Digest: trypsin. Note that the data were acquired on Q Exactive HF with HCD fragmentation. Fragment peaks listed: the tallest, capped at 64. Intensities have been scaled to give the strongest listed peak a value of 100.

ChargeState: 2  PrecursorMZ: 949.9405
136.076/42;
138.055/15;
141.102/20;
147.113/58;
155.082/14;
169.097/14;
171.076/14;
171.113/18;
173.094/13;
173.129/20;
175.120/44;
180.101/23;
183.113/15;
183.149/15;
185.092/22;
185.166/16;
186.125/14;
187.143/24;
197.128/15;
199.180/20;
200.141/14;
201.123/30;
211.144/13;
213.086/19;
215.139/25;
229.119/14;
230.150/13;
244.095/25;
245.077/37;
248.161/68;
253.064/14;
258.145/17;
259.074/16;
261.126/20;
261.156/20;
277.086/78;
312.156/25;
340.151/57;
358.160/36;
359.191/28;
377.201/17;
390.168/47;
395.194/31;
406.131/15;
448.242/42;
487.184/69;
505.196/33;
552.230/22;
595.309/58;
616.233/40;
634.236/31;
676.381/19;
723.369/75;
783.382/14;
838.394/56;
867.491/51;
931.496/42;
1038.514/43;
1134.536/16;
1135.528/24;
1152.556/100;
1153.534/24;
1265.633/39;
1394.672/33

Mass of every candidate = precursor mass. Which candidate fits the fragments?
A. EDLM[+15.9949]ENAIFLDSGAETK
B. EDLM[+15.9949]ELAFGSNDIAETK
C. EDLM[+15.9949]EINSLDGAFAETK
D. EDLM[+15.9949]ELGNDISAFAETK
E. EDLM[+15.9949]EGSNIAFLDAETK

C. Per candidate, the matched b and y ions number 10 for A, 11 for B, 15 for C, 12 for D and 10 for E.

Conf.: firm, 99%
Ion assignments: 1152.556: y11; 277.086: M[+15.9949]E internal; 723.369: y7; 487.184: b4-H2O; 248.161: y2; 595.309: y5; 147.113: y1; 340.151: b3-H2O; 838.394: y8; 390.168: LM[+15.9949]E internal; 1038.514: y10; 448.242: y4; 616.233: b5-H2O; 1265.633: y12; 245.077: b2; 358.160: b3; 505.196: b4; 1394.672: y13; 634.236: b5; 201.123: SL internal; 359.191: y3-H2O; 244.095: DGA internal; 1135.528: y11-NH3; 173.129: SL-CO internal; 261.126: LM[+15.9949] internal; 377.201: y3; 259.074: M[+15.9949]E-H2O internal; 1134.536: y11-H2O; 183.113: SL-H2O internal; 229.119: DL internal; 230.150: y2-H2O